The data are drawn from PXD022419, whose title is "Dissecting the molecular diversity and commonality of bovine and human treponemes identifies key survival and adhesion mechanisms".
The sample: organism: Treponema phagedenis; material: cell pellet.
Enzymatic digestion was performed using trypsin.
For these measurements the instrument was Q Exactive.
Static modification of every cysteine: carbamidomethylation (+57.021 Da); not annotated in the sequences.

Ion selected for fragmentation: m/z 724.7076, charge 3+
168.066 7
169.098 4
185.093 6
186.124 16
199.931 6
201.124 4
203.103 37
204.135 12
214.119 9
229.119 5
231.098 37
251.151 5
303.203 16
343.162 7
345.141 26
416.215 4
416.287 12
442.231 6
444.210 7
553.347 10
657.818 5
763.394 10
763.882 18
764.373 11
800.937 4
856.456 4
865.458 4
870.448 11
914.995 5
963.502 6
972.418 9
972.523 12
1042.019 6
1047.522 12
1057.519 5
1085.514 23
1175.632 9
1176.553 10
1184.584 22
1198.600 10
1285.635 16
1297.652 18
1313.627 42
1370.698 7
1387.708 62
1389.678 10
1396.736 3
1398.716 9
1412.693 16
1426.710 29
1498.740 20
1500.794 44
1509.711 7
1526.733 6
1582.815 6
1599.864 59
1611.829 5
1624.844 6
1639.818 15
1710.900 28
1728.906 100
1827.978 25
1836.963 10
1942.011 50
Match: TENVEVLPDRAEHEHLVGK, very high
Modified residues: none; Precursor mass error: +1.8 ppm; Bond coverage: 11 of 18; Protein: DNA-directed RNA polymerase subunit beta (rpoB, A0A0B7GX19); Protein positions: 229-247; Residues the ladder does not order: T1-E2, P8-D9, R10-E14, G18-K19
Marked peaks:
- 1728.906: y15
- 1387.708: y12
- 1599.864: y14
- 1942.011: y17
- 1500.794: y13
- 231.098: b2
- 203.103: a2
- 1710.900: y15-H2O
- 345.141: b3
- 1827.978: y16
- 303.203: y3
- 186.124: y2-H2O
- 204.135: y2
- 416.287: y4
- 553.347: y5
- 1175.632: y10
- 214.119: int NV
- 444.210: b4
- 343.162: int ENV
- 442.231: int NVEV
- 251.151: int HL
- 229.119: int VE
- 416.215: a4
- 201.124: int VE-CO